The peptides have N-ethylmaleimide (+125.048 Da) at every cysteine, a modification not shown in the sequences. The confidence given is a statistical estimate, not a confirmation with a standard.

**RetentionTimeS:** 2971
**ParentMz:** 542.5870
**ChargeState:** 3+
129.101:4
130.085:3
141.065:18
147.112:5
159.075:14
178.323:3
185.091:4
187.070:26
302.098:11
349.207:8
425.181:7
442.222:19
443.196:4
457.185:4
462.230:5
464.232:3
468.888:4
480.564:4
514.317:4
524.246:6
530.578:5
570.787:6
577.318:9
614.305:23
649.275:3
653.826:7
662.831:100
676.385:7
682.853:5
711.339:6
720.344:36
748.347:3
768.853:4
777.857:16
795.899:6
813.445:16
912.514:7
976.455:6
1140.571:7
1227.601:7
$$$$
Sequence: ADDPSCVHVLDTTK
Confidence: 99%
Chemical formula: C68H108N18O26S
Error: -0.7 ppm
Matched intensity: 82%
Bond coverage: 12 of 13
Measured neutral mass: 1624.739 Da
Identified fragments: 129.101 is y1-H2O, 130.085 is y1-NH3, 147.112 is y1, 159.075 is a2, 185.091 is internal PS, 187.070 is b2, 302.098 is b3, 349.207 is y3, 442.222 is y11^3, 464.232 is y4, 480.564 is y12^3, 570.787 is y9^2, 577.318 is y5, 614.305 is y10^2, 649.275 is internal PSCVH, 653.826 is y11-H2O^2, 662.831 is y11^2, 676.385 is y6, 711.339 is y12-H2O^2, 720.344 is y12^2, 748.347 is internal PSCVHV, 768.853 is y13-H2O^2, 777.857 is y13^2, 813.445 is y7, 912.514 is y8, 1140.571 is y9, 1227.601 is y10

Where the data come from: The study covers Yarrowia lipolytica and Rhodotorula toruloides. Proteolysis: trypsin. Fragmentation | HCD.